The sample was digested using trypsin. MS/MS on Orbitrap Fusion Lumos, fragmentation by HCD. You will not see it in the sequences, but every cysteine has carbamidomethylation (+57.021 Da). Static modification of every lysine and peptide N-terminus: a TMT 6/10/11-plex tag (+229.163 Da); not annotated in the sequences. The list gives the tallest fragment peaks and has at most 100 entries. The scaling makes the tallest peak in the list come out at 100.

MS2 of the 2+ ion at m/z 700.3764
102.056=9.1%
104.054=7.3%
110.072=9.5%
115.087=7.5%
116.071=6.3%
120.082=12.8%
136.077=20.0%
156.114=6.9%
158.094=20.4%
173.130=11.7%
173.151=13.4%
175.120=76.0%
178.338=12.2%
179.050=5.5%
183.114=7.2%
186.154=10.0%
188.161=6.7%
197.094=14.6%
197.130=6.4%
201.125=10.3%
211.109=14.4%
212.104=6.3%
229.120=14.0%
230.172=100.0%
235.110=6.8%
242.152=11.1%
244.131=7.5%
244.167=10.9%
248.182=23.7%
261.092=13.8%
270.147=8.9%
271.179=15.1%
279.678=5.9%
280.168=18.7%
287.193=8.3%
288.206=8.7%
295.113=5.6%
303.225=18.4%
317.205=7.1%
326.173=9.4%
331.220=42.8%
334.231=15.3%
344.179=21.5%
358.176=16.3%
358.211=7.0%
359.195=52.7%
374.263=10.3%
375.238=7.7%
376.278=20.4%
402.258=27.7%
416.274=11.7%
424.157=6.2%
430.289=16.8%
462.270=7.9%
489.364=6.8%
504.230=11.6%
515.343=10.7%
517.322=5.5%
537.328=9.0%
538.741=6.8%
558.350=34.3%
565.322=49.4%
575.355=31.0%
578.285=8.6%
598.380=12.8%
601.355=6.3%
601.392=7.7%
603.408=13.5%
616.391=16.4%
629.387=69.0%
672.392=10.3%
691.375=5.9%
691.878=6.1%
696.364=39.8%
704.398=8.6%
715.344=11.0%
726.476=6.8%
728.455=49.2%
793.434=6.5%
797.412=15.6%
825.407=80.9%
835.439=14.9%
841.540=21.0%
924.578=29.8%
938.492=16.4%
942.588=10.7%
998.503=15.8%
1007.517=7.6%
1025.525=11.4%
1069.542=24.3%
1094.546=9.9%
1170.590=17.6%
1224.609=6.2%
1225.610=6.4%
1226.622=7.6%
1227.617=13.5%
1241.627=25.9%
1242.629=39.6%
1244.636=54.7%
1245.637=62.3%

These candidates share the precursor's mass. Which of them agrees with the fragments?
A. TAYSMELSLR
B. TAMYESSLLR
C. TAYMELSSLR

Choice C, TAYMELSSLR.

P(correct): 99%
Explained peaks: 102.06 imm E | 104.05 imm M | 136.08 imm Y | 158.09 y(1)-NH3 | 175.12 y(1) | 230.17 tag ion | 271.18 y(2)-NH3 | 288.21 y(2) | 303.23 a(1) | 331.22 b(1) | 358.21 y(3)-NH3 | 374.26 a(2) | 375.24 y(3) | 402.26 b(2) | 424.16 internal YME | 462.27 y(4) | 537.33 a(3) | 565.32 b(3) | 575.36 y(5) | 691.38 precursor-H2O^2 | 691.88 precursor-H2O^2 iso1 | 696.36 b(4) | 704.40 y(6) | 797.41 a(5) | 825.41 b(5) | 835.44 y(7) | 938.49 b(6) | 998.50 y(8) | 1007.52 b(7)-H2O | 1025.53 b(7) | 1069.54 y(9) | 1094.55 b(8)-H2O